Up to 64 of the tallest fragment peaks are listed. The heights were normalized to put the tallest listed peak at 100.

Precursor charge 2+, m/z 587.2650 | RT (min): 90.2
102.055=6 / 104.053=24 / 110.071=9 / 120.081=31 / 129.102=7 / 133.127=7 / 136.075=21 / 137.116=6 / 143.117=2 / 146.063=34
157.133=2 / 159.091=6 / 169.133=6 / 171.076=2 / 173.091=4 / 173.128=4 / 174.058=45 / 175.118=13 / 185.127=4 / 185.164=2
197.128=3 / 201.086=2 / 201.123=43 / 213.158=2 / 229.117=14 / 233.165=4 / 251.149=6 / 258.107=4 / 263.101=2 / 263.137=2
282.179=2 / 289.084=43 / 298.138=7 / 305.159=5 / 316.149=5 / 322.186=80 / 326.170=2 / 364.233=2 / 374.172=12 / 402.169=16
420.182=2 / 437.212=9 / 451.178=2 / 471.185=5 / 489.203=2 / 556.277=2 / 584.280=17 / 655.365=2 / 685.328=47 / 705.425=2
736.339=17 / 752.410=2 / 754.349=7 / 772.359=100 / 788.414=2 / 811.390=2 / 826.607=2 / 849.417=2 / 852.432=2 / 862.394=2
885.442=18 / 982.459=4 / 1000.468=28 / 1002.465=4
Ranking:
1. (ac)-MDLSTFDFR (0.99)
Theoretical neutral mass: 1172.5172 Da | Explained intensity: 80% | Backbone bonds with an ion: 8 of 8 | Protein match: Methyl-CpG-binding domain protein 3 (MBD3, O95983)
Fragment assignments: {"104.05": "imm M", "120.08": "imm F", "146.06": "a1", "173.13": "int(LS-CO)", "174.06": "b1", "175.12": "y1", "201.12": "int(LS)", "229.12": "int(DL)", "263.10": "int(FD)", "289.08": "b2", "298.14": "int(DLS-H2O)", "305.16": "y2-NH3", "316.15": "int(DLS)", "322.19": "y2", "374.17": "a3", "402.17": "b3", "420.18": "y3-NH3", "437.21": "y3", "451.18": "int(STFD)", "471.19": "b4-H2O", "489.20": "b4", "584.28": "y4", "685.33": "y5", "754.35": "y6-H2O", "772.36": "y6", "885.44": "y7", "982.46": "y8-H2O", "1000.47": "y8"}

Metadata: Sample origin: Homo sapiens. Sample details: extract: whole proteome; method: triplex SILAC (light/medium/heavy), basic reversed-phase fractionation, Q Exactive; silac mix: light lenalidomide 1 uM, medium lenalidomide 10 uM, heavy DMSO; fraction: 13. These are HCD spectra.